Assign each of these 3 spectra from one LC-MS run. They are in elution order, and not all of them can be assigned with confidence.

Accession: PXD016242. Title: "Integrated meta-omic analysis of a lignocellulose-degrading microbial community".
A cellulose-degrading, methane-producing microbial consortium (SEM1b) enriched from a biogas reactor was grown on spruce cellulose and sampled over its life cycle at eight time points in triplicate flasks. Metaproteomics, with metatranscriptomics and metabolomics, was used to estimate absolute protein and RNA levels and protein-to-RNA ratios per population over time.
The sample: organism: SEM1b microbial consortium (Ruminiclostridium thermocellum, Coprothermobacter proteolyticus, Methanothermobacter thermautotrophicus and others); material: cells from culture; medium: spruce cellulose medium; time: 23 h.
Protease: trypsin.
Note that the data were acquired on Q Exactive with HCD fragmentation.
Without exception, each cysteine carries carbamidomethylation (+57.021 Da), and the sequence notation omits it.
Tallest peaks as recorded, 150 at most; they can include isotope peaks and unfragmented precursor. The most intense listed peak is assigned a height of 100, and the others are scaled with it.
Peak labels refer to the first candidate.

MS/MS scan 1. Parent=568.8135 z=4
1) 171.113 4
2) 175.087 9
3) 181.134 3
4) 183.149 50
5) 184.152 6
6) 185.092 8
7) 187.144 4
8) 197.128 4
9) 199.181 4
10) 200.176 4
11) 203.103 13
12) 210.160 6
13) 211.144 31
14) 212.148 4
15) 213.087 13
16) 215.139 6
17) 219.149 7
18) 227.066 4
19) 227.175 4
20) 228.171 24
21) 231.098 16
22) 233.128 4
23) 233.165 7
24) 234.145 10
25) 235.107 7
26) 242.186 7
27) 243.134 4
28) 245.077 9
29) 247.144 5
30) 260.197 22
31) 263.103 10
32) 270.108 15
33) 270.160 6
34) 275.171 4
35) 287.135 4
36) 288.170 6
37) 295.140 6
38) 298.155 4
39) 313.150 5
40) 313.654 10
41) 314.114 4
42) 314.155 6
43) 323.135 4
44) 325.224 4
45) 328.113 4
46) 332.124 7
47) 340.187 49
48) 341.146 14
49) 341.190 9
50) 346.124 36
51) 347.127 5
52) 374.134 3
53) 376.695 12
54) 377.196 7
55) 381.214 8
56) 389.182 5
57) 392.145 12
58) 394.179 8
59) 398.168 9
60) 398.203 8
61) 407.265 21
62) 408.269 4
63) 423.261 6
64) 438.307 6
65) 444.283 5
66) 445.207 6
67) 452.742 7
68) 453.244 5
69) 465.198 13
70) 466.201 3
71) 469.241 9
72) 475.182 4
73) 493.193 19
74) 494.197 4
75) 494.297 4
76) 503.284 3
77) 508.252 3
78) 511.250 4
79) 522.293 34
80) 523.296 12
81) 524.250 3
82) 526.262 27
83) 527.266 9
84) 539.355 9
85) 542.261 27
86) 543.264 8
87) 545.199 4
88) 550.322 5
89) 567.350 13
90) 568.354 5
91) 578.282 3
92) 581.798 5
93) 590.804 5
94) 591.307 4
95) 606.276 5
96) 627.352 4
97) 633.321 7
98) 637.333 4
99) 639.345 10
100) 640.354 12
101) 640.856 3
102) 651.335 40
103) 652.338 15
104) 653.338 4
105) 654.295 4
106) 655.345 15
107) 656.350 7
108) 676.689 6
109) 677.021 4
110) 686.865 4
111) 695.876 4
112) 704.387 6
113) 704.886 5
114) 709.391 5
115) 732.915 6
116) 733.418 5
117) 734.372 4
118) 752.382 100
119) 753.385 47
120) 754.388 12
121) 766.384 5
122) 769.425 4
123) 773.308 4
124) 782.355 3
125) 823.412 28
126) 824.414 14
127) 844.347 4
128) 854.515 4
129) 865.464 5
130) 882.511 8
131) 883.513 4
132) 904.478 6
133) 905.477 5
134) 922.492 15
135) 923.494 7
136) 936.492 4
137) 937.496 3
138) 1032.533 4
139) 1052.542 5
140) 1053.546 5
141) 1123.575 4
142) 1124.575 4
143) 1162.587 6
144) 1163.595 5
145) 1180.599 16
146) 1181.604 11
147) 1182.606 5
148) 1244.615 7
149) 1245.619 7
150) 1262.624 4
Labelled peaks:
  260.20 y2
  407.27 y3
  522.29 y4
  651.34 y5
  752.38 y6
  376.70 y6++
  865.46 y7
  922.49 y8
  1262.62 y12
  228.17 b2
  325.22 b3
  438.31 b4
  769.43 b6
  882.51 b7
  640.35 b11++
  704.39 b13++
  242.19 y2-H2O
  633.32 y5-H2O
  734.37 y6-H2O
  904.48 y8-H2O
  452.74 y8-H2O++
  1032.53 y10-H2O
  1244.62 y12-H2O
  686.87 y13-H2O++
  210.16 b2-H2O
  211.14 b2-NH3
  550.32 b5-NH3
  275.17 b5-H2O++
  200.18 a2
  854.52 a7
  270.11 internal-PDG
  328.11 internal-TED-H2O
  340.19 internal-PLE
  341.15 internal-PDGA
  346.12 internal-TED
  374.13 internal-EDF-H2O
  392.15 internal-EDF
  398.17 internal-PDGAG
  398.20 internal-KPDG
  445.21 internal-LEW[+15.9949]
  493.19 internal-TEDF
  511.25 internal-PDGAGL
  542.26 internal-PLEW[+15.9949]
  655.35 internal-PLEW[+15.9949]I
  212.15 b2-NH3 iso1
  341.19 internal-PLE iso1
  347.13 internal-TED iso1
  377.20 y6++ iso1
  408.27 y3 iso1
  453.24 y8-H2O++ iso1
  494.20 internal-TEDF iso1
  523.30 y4 iso1
  543.26 internal-PLEW[+15.9949] iso1
  640.86 b11++ iso1
  652.34 y5 iso1
  653.34 y5 iso2
  656.35 internal-PLEW[+15.9949]I iso1
  704.89 b13++ iso1
  753.39 y6 iso1
  754.39 y6 iso2
  883.51 b7 iso1
  905.48 y8-H2O iso1
  923.49 y8 iso1
  1245.62 y12-H2O iso1
Ranking:
  KVPLEW[+15.9949]IKPDGAGLTEDFIK (favoured)
Precursor neutral mass: 2271.225 Da

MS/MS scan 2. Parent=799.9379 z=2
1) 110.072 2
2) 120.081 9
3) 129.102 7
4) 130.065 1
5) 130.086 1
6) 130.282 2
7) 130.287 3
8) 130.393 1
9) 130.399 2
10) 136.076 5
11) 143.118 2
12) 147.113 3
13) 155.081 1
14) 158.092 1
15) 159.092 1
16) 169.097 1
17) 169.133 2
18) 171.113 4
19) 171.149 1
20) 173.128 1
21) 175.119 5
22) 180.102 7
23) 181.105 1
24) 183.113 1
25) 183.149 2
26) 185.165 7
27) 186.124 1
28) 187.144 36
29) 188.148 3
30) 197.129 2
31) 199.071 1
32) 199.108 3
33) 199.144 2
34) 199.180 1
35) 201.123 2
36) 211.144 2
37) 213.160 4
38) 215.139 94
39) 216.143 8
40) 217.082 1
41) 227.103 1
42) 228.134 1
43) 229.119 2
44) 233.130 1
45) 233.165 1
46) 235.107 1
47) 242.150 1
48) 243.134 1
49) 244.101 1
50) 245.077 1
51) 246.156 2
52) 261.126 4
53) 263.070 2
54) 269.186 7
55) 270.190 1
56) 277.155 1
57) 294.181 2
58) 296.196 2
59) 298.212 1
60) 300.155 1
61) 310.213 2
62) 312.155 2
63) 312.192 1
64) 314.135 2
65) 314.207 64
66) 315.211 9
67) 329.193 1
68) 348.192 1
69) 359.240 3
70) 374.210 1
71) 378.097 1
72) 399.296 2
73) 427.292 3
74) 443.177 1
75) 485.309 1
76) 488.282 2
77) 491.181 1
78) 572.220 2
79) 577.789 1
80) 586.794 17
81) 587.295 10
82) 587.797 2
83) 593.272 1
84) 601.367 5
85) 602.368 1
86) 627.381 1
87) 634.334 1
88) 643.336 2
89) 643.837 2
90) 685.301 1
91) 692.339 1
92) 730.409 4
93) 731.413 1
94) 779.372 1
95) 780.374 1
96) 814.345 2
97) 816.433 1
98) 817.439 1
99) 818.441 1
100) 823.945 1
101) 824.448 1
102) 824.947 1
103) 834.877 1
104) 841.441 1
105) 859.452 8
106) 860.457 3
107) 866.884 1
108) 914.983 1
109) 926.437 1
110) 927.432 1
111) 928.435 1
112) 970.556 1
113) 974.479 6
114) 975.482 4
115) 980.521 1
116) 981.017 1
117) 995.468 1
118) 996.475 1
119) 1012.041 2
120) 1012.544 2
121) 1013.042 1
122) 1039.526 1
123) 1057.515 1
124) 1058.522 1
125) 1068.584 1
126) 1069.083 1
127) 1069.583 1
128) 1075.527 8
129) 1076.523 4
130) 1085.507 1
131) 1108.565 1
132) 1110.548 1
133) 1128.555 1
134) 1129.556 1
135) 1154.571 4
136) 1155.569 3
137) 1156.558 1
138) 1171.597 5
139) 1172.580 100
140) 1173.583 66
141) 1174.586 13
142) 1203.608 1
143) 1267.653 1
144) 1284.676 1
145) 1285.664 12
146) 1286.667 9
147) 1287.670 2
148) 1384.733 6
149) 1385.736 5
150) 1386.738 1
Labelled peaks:
  175.12 y1
  246.16 y2
  359.24 y3
  488.28 y4
  601.37 y5
  730.41 y6
  859.45 y7
  974.48 y8
  1075.53 y9
  1172.58 y10
  586.79 y10++
  1285.66 y11
  643.34 y11++
  1384.73 y12
  215.14 b2
  314.21 b3
  427.29 b4
  158.09 y1-NH3
  841.44 y7-H2O
  1057.52 y9-H2O
  1154.57 y10-H2O
  577.79 y10-H2O++
  1267.65 y11-H2O
  634.33 y11-H2O++
  197.13 b2-H2O
  296.20 b3-H2O
  187.14 a2
  399.30 a4
  171.11 internal-PT-CO
  183.15 internal-IP-CO
  185.17 internal-LV-CO
  199.07 internal-TN[+0.9840]-H2O
  199.11 internal-PT
  211.14 internal-IP
  213.16 internal-LV
  217.08 internal-TN[+0.9840]
  243.13 internal-EL
  245.08 internal-N[+0.9840]E
  294.18 internal-IPT-H2O
  310.21 internal-VIP
  312.19 internal-IPT
  314.14 internal-PTN[+0.9840]
  443.18 internal-PTN[+0.9840]E
  572.22 internal-PTN[+0.9840]EE
  685.30 internal-PTN[+0.9840]EEL
  188.15 a2 iso1
  216.14 b2 iso1
  315.21 b3 iso1
  587.30 y10++ iso1
  587.80 y10++ iso2
  602.37 y5 iso1
  643.84 y11++ iso1
  731.41 y6 iso1
  860.46 y7 iso1
  975.48 y8 iso1
  1058.52 y9-H2O iso1
  1076.52 y9 iso1
  1155.57 y10-H2O iso1
  1173.58 y10 iso1
  1174.59 y10 iso2
  1286.67 y11 iso1
  1287.67 y11 iso2
  1385.74 y12 iso1
  1386.74 y12 iso2
Ranking:
  TLVIPTN[+0.9840]EELEIAR (secure)
PTMs: deamidation on N7
Molecular formula: C70H119N17O25
Calculated mass: 1597.8563 Da
Mass error: +3.1 ppm
Bonds covered: 12 of 13
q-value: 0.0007
From protein: Acetate kinase (ackA, O52594)
Protein's organism: Acetivibrio thermocellus
Precursor neutral mass: 1597.861 Da

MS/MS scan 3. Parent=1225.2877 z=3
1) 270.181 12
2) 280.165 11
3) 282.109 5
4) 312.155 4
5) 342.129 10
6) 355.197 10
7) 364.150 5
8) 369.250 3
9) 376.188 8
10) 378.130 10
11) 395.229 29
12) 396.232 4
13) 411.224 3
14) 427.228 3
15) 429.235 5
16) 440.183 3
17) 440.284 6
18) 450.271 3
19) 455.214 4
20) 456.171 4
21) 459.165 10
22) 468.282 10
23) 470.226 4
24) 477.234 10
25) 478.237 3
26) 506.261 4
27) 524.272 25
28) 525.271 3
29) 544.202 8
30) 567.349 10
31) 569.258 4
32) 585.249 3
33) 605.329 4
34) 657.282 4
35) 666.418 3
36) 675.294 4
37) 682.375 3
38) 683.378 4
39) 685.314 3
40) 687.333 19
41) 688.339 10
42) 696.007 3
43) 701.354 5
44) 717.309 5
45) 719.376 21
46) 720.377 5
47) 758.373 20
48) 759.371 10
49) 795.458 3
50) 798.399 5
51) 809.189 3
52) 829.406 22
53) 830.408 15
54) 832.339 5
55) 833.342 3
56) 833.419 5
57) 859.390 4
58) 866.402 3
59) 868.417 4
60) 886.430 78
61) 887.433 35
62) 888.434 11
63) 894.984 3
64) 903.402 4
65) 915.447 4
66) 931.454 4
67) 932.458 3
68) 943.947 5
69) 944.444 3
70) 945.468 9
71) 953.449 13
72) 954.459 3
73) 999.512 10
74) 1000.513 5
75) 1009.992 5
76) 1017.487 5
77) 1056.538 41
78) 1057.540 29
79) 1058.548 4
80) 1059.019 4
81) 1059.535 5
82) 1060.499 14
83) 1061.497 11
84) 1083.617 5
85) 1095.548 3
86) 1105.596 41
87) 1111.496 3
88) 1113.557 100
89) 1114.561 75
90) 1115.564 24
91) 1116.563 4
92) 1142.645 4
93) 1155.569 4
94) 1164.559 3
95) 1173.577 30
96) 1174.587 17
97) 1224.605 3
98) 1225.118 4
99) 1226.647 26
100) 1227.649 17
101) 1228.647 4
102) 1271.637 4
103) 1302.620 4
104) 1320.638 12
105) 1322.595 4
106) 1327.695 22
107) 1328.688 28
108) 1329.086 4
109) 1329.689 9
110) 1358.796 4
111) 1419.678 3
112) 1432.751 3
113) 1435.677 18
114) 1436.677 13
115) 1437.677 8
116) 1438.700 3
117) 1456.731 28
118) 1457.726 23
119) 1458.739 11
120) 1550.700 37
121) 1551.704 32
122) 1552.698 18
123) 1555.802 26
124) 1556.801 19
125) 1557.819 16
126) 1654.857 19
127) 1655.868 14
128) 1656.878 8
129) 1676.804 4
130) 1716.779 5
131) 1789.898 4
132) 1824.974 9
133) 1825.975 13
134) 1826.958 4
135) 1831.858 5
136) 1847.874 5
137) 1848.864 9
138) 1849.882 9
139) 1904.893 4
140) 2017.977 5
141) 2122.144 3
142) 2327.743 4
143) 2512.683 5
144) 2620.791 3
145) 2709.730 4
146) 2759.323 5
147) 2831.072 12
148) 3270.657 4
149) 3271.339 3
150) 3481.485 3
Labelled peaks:
  395.23 y3
  524.27 y4
  687.33 y5
  758.37 y6
  829.41 y7
  886.43 y8
  999.51 y9
  1056.54 y10
  1113.56 y11
  1327.70 y13
  1456.73 y14
  1555.80 y15
  1654.86 y16
  1824.97 y18
  2122.14 y21
  376.19 b3
  477.23 b4
  605.33 b5
  719.38 b6
  931.45 b8
  1060.50 b9
  1173.58 b10
  1320.64 b11
  1435.68 b12
  1550.70 b13
  1847.87 b16
  1904.89 b17
  2017.98 b18
  1059.02 b19++
  506.26 y4-H2O
  868.42 y8-H2O
  1095.55 y11-H2O
  701.35 b6-H2O
  1155.57 b10-H2O
  1716.78 b15-H2O
  859.39 b15-NH3++
  943.95 b17-H2O++
  1164.56 b21-NH3++
  1271.64 b23-NH3++
  270.18 internal-GIV
  342.13 internal-PDE
  355.20 internal-PSIG
  364.15 internal-AYE
  369.25 internal-GIVV
  378.13 internal-FDD
  429.24 internal-VVET
  440.18 internal-YEF
  455.21 internal-PDEI
  456.17 internal-NPDE
  468.28 internal-PSIGI
  567.35 internal-PSIGIV
  717.31 internal-PDEIFD
  396.23 y3 iso1
  478.24 b4 iso1
  525.27 y4 iso1
  688.34 y5 iso1
  720.38 b6 iso1
  759.37 y6 iso1
  830.41 y7 iso1
  887.43 y8 iso1
  888.43 y8 iso2
  932.46 b8 iso1
  944.44 b17-H2O++ iso1
  1000.51 y9 iso1
  1057.54 y10 iso1
  1058.55 y10 iso2
  1061.50 b9 iso1
  1114.56 y11 iso1
  1115.56 y11 iso2
  1116.56 y11 iso3
  1174.59 b10 iso1
  1328.69 y13 iso1
  1329.69 y13 iso2
  1436.68 b12 iso1
  1437.68 b12 iso2
  1457.73 y14 iso1
  1458.74 y14 iso2
  1551.70 b13 iso1
  1552.70 b13 iso2
  1556.80 y15 iso1
  1655.87 y16 iso1
  1656.88 y16 iso2
  1825.98 y18 iso1
  1848.86 b16 iso1
  1849.88 b16 iso2
Ranking:
  DLFTKNPDEIFDDPSIGIVVETIGGIGAAYEFTK selected as M+2 (secure)
PTMs: none
Molecular formula: C168H255N37O55
Calculated mass: 3670.8294 Da
Bonds covered: 25 of 33
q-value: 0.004
From protein: Homoserine dehydrogenase (Cthe_1376, A3DF79)
Protein's organism: Acetivibrio thermocellus
Precursor neutral mass: 3672.841 Da (M+2 peak)